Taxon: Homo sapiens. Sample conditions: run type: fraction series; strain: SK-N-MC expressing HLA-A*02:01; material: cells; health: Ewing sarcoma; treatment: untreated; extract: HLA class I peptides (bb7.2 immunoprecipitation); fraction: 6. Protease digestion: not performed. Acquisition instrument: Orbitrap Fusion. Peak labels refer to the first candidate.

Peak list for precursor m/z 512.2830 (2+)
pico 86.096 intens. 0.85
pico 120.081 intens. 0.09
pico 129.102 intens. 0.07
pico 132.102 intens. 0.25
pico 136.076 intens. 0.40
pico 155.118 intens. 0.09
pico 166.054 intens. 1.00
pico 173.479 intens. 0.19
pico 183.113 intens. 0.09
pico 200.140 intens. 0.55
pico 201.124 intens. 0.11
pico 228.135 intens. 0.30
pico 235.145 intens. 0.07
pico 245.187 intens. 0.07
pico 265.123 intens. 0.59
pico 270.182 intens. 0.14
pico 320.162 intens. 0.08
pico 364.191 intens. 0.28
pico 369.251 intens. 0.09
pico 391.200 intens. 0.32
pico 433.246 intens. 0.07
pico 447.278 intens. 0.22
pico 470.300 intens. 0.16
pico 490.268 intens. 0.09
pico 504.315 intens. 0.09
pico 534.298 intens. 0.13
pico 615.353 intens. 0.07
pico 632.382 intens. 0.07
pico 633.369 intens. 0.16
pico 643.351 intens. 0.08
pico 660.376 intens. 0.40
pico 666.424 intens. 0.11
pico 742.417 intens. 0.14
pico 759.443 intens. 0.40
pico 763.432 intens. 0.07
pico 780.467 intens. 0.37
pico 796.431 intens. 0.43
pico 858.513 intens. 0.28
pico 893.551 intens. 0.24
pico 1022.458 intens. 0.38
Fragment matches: 166.05 = y1, 265.12 = y2, 364.19 = y3, 534.30 = y5, 633.37 = y6, 796.43 = y7, 228.14 = b2, 391.20 = b3, 490.27 = b4, 660.38 = b6, 759.44 = b7, 858.51 = b8, 201.12 = y2-CH4SO, 470.30 = y5-CH4SO, 643.35 = b6-NH3, 742.42 = b7-NH3, 200.14 = a2, 632.38 = a6, 270.18 = internal VGL, 320.16 = internal YVG, 369.25 = internal VGLV, 433.25 = internal LYVG, 86.10 = imm L/I, 136.08 = imm Y
Proposed peptide: NLYVGLVVM[Oxidation], probability 99%
Elemental formula: C47H78N10O13S; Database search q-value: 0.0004; Organism: Homo sapiens; Observed mass: 1022.551 Da